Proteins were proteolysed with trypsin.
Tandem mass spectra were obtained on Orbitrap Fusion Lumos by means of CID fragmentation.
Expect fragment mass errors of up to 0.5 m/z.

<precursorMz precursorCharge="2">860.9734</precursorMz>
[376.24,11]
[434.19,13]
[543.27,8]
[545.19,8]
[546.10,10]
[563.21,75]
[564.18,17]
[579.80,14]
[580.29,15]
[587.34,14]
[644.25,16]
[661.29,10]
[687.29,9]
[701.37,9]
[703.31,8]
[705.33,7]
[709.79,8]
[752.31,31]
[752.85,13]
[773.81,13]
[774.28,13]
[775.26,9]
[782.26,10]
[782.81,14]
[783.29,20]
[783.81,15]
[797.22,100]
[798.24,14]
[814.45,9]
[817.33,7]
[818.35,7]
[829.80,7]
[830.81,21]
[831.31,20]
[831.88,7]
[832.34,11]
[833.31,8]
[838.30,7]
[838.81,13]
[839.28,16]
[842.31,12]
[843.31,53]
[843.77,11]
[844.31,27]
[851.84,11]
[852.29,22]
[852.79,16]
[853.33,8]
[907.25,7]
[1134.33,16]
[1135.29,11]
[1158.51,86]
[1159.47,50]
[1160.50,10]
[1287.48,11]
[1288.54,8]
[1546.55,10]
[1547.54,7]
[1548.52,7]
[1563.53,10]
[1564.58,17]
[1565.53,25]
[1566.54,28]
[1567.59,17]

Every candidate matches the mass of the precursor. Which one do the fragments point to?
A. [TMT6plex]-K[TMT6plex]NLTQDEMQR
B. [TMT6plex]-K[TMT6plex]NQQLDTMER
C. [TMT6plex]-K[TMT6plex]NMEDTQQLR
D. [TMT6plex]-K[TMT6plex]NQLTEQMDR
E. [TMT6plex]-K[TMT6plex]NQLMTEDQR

It is A, [TMT6plex]-K[TMT6plex]NLTQDEMQR.

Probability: 0.99
Identified fragments:
y3: 434.19
y4: 563.21
y7: 907.25
y9: 1134.33
b1: 587.34
b2: 701.37
b3: 814.45
b6: 1158.51
b6^2: 579.80
b7: 1287.48
b8^2: 709.79
b9: 1546.55
b9^2: 773.81
y4-H2O: 545.19
y4-NH3: 546.10
b3-NH3: 797.22
parent-H2O^2: 851.84
y4 13C: 564.18
b3-NH3 13C: 798.24
y9 13C: 1135.29
b6 13C: 1159.47
b7 13C: 1288.54
b9 13C: 1547.54